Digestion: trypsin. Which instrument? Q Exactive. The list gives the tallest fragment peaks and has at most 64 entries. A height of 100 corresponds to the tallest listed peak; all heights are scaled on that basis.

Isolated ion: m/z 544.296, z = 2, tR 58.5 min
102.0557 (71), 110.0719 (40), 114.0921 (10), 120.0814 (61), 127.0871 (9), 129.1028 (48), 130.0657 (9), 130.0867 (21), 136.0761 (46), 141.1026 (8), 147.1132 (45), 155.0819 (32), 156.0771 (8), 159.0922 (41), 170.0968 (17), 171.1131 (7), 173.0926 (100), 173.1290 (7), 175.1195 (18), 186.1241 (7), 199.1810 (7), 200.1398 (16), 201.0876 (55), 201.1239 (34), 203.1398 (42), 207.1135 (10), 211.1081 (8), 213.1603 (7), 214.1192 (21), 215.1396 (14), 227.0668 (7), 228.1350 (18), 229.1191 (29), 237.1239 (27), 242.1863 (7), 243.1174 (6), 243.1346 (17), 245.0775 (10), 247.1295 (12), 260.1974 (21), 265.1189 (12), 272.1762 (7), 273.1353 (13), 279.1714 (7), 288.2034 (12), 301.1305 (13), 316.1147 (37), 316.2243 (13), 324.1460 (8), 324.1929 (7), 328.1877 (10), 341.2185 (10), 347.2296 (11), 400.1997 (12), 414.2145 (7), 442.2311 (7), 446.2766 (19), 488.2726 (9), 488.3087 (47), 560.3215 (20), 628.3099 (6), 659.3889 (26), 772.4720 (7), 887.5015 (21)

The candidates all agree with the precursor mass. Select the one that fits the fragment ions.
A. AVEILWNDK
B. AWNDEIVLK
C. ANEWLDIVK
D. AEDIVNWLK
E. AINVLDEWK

AEDIVNWLK, labeled D.

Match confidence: confident
Peak identities: a_2 = 173.09; imm E = 102.06; b_2 = 201.09; y_1-H2O = 129.10; y_1 = 147.11; imm W = 159.09; b_3 = 316.11; y_5 = 659.39; y_1-NH3 = 130.09; y_2 = 260.20; y_7 = 887.50; y_4 = 560.32; y_3 = 446.28; VNW internal = 400.20; DIV internal = 328.19; y_6 = 772.47; y_2-H2O = 242.19; NWL internal = 414.21; DIVN internal = 442.23